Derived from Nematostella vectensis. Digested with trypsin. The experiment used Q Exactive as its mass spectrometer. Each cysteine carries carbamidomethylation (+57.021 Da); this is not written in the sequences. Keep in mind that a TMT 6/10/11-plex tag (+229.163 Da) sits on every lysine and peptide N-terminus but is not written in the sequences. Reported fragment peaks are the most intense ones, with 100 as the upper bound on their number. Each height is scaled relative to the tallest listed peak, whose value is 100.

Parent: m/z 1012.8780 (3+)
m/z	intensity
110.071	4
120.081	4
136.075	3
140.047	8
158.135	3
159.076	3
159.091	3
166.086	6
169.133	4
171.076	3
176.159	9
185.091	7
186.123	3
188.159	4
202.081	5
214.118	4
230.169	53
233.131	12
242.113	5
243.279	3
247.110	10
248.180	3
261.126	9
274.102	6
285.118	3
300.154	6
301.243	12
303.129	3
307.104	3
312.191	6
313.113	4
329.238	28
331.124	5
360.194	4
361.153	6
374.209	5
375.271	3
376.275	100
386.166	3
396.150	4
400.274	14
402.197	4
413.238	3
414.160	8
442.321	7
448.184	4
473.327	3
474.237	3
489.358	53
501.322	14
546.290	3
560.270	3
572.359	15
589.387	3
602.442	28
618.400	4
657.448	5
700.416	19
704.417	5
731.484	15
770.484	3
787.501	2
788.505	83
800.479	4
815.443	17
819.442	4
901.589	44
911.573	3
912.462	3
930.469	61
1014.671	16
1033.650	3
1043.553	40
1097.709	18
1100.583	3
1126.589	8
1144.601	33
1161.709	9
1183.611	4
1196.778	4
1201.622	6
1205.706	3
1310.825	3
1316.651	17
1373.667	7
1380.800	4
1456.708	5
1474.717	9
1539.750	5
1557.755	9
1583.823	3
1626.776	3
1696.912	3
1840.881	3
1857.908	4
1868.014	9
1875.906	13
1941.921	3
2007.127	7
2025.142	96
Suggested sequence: VATAQDDITGDGTTSNVM[Oxidation]IIGELLK
Probability: 0.99
Lower-ranked matches: -
Modifications: oxidation on M18 | Formula: C124[13C]8H224N30[15N]2O46S | Precursor mass error: +0.6 ppm | Matched intensity: 75% | Bond coverage: 21 of 24 | Protein: Uncharacterized protein (NEMVEDRAFT_v1g160314, A7RLY5) | Residues: 80-104
Identified fragments: 376.275: y(1) | 788.505: y(5) | 930.469: b(7) | 230.169: cleaved tag | 489.358: y(2) | 901.589: y(6) | 1043.553: b(8) | 1144.601: b(9) | 602.442: y(3) | 329.238: b(1) | 700.416: b(5) | 1097.709: y(8)-CH4SO | 815.443: b(6) | 1316.651: b(11) | 1014.671: y(7) | 731.484: y(4) | 572.359: b(4) | 501.322: b(3) | 400.274: b(2) | 1875.906: b(17) | 233.131: int M[Oxidation]I-CO | 301.243: a(1) | 247.110: int VM[Oxidation] | 1557.755: b(14)-H2O | 1474.717: b(13) | 1161.709: y(8) | 261.126: int M[Oxidation]I | 1126.589: b(9)-H2O | 1373.667: b(12) | 300.154: int IGE | 1201.622: b(10) | 274.102: int TGD | 361.153: int NVM[Oxidation] | 1456.708: b(13)-H2O | 374.209: int M[Oxidation]II | 202.081: int SN | 331.124: int TGDG | 1857.908: b(17)-H2O | 214.118: int NV | 448.184: int SNVM[Oxidation] | 1183.611: b(10)-H2O | 1196.778: y(9)-CH4SO | 360.194: int VM[Oxidation]I | 402.197: int TSNV | 159.076: int TG | 473.327: a(3) | 413.238: int IIGE | 474.237: int NVM[Oxidation]I | 303.129: int TSN | 285.118: int TSN-H2O | 186.123: int NV-CO | 912.462: b(7)-H2O | 1310.825: y(10)-CH4SO